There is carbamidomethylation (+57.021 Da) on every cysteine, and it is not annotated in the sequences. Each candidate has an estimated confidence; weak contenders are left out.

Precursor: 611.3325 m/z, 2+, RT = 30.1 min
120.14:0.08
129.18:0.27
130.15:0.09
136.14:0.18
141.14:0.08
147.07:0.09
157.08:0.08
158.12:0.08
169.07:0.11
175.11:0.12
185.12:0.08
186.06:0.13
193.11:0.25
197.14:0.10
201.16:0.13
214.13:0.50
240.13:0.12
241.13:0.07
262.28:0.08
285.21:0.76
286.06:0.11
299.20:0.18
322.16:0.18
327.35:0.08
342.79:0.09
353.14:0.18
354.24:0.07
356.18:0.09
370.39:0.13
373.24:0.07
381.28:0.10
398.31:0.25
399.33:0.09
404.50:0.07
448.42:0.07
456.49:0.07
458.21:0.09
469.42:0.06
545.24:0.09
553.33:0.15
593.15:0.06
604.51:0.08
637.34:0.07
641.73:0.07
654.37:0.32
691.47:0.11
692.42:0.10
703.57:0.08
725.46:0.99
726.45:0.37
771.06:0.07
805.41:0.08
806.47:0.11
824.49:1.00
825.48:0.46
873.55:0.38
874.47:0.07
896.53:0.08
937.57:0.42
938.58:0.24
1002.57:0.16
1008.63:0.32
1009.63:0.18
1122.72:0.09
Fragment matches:
- y1 +R, 175.11
- y2 +S, 262.28
- y4 +YQ, 553.33
- y5 +T, 654.37
- y6 +A, 725.46
- y7 +V, 824.49
- y8 +L, 937.57
- y9 +A, 1008.63
- y10 +N, 1122.72
- b2 +VN, 214.13
- b3 +A, 285.21
- b4 +L, 398.31
- y1-H2O, 157.08
- y3-NH3, 373.24
- y5-NH3, 637.34
- y7-H2O, 806.47
- b2-NH3, 197.14
- b4-NH3, 381.28
- a2, 186.06
- a4, 370.39
- immonium Y, 136.14
- b4 isotope, 399.33
- y6 isotope, 726.45
- y7 isotope, 825.48
- y8 isotope, 938.58
- y9 isotope, 1009.63
Matches:
  VNALVATYQSR: confident
Modified residues: none | Elemental formula: C53H88N16O17 | Calculated monoisotopic mass: 1220.6513 Da | Explained intensity: 63% | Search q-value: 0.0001 | Protein: Caspase-3 (A0A913WTG6) | Protein's organism: Exaiptasia diaphana | Observed mass: 1220.650 Da | Order not shown by the fragments: Y8-Q9

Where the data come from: The sample under study is from Exaiptasia diaphana. Sample conditions: material: host tissue fraction (symbionts removed). Digested with trypsin. MS instrument: Orbitrap Fusion Lumos | fragmentation: HCD. Fragment masses are of low resolution, good to about 0.5 m/z.